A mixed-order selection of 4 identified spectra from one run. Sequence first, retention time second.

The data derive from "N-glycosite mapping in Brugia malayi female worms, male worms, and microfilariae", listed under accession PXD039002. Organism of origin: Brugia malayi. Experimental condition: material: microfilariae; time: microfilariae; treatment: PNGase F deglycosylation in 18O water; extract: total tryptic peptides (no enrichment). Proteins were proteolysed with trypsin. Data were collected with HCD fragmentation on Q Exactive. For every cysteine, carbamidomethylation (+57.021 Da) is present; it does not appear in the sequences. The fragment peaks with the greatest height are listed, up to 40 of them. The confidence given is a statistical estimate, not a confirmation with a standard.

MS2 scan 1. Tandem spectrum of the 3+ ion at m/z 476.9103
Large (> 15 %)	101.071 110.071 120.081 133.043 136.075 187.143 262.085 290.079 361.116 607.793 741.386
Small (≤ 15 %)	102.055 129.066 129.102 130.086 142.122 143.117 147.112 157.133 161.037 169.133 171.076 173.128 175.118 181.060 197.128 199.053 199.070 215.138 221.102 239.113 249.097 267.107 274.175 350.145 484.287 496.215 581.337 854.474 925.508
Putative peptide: TLCEALGAEHTVK
How sure: 0.99
Labelled peaks:
101.07: internal-GA-CO
102.06: imm(E)
110.07: imm(H)
129.07: internal-GA
129.10: y1-H2O
130.09: y1-NH3
133.04: imm(C(cam))
147.11: y1
187.14: a2
197.13: b2-H2O
215.14: b2
221.10: internal-HT-H2O
239.11: internal-HT
249.10: internal-EH-H2O
262.09: internal-CE-CO
267.11: internal-EH
290.08: internal-CE
361.12: internal-CEA
484.29: y4
607.79: y11++
741.39: y7
854.47: y8
925.51: y9
RT (min): 41.2

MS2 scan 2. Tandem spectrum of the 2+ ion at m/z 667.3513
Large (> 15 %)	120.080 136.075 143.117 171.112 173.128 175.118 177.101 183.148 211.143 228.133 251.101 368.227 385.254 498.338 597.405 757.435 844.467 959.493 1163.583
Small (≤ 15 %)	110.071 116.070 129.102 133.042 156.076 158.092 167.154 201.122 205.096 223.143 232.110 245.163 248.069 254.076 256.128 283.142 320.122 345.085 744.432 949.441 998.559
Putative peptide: GIGFDSCVIPLR
How sure: 0.99
Labelled peaks:
120.08: imm(F)
133.04: imm(C(cam))
143.12: a2
158.09: y1-NH3
171.11: b2
175.12: y1
177.10: internal-GF-CO
183.15: internal-IP-CO
205.10: internal-GF
211.14: internal-IP
228.13: b3
248.07: internal-SC
320.12: internal-GFD
368.23: y3-NH3
385.25: y3
498.34: y4
597.41: y5
757.44: y6
844.47: y7
949.44: b9
959.49: y8
1163.58: y10
RT (min): 86.9

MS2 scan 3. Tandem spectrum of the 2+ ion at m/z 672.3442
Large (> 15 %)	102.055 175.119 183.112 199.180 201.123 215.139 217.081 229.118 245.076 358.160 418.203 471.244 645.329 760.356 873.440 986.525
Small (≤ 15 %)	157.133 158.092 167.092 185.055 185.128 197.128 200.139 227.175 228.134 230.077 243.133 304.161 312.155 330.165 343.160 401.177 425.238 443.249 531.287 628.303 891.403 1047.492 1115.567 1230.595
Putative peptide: IDEIIN[Deamidated]NLNER
How sure: 0.99
Labelled peaks:
102.06: imm(E)
158.09: y1-NH3
175.12: y1
199.18: internal-II-CO
200.14: internal-NL-CO
201.12: a2
215.14: internal-EI-CO
217.08: internal-DE-CO
227.18: internal-II
228.13: internal-NL
229.12: b2
230.08: internal-N[Deamidated]N
243.13: internal-EI
245.08: internal-DE
304.16: y2
330.17: a3
343.16: internal-IN[Deamidated]N
358.16: b3
401.18: y3-NH3
418.20: y3
443.25: a4
471.24: b4
531.29: y4
628.30: y5-NH3
645.33: y5
760.36: y6
873.44: y7
986.53: y8
1115.57: y9
1230.60: y10
RT (min): 63.6

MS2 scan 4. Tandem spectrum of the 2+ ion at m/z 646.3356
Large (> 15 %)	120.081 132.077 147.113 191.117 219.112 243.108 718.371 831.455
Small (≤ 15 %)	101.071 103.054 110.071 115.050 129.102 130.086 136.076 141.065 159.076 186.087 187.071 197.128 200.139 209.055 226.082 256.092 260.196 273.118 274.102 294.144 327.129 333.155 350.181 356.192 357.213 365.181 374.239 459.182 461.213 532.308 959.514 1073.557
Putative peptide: FANQIADSANIK
How sure: 0.99
Labelled peaks:
101.07: imm(Q)
120.08: imm(F)
129.10: y1-H2O
130.09: y1-NH3
141.07: internal-SA-H2O
147.11: y1
159.08: internal-SA
186.09: internal-AN
187.07: internal-AD
191.12: a2
219.11: b2
243.11: internal-NQ
256.09: internal-ADS-H2O
260.20: y2
273.12: internal-SAN
274.10: internal-ADS
333.16: b3
356.19: internal-NQI
357.21: y3-NH3
374.24: y3
461.21: b4
532.31: y5
718.37: y7
831.46: y8
959.51: y9
1073.56: y10
RT (min): 47.9